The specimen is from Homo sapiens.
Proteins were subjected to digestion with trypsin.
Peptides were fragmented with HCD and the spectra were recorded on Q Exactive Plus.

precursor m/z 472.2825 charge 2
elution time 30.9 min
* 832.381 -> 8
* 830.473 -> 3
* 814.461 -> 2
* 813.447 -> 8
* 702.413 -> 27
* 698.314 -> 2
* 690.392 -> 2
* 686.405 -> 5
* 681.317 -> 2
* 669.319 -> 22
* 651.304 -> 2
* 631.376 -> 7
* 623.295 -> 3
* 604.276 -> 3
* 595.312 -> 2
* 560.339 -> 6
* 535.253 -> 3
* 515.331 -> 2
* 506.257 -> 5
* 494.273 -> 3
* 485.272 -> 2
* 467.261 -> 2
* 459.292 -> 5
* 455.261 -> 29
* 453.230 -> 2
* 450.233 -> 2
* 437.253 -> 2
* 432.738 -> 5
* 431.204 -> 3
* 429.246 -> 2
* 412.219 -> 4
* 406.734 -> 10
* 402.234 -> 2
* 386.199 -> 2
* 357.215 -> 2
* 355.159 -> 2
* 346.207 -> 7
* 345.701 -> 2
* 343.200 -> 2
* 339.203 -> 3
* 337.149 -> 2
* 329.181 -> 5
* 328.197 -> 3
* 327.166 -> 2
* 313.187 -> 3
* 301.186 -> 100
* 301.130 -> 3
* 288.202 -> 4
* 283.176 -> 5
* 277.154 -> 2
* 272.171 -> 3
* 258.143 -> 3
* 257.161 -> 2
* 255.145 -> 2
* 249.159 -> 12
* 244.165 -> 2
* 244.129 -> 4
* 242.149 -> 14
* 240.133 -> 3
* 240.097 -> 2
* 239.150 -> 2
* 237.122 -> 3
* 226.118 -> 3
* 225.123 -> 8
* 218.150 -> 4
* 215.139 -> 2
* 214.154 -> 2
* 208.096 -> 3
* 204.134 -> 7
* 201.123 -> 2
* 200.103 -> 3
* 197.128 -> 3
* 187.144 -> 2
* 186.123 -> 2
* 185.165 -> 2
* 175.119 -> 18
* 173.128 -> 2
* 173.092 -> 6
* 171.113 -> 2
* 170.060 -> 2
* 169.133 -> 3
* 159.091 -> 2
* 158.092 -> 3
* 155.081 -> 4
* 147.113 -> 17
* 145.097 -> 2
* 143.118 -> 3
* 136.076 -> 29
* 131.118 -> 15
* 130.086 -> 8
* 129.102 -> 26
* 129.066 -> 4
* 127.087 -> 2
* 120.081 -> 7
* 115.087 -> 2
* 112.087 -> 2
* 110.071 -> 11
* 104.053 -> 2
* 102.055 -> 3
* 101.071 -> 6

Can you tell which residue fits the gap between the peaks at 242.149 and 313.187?
The separation is 71.038, consistent with alanine (A) at residue mass 71.037.

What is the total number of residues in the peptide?
9 residues in total.

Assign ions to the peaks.
mz,ion
101.07,imm(Q)
129.10,y(1)-H2O
130.09,y(1)-NH3
147.11,y(1)
201.12,y(2)-NH3
214.15,a(2)
218.15,y(2)
225.12,b(2)-NH3
226.12,int AAT-H2O
242.15,b(2)
244.13,int AAT
313.19,b(3)
328.20,y(3)-H2O
329.18,y(3)-NH3
343.20,y(7)-NH3++
346.21,y(3)
357.22,int AATL
406.73,y(8)-H2O++
459.29,y(4)
467.26,b(5)-H2O
485.27,b(5)
560.34,y(5)
631.38,y(6)
702.41,y(7)
813.45,y(8)-NH3
830.47,y(8)

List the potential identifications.
1) IQAATLQAK	0.99

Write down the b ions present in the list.
b2, b3 and b5.

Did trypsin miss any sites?
None were missed.

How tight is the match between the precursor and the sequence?
The calculated m/z is 472.2822, so the error is +0.7 ppm.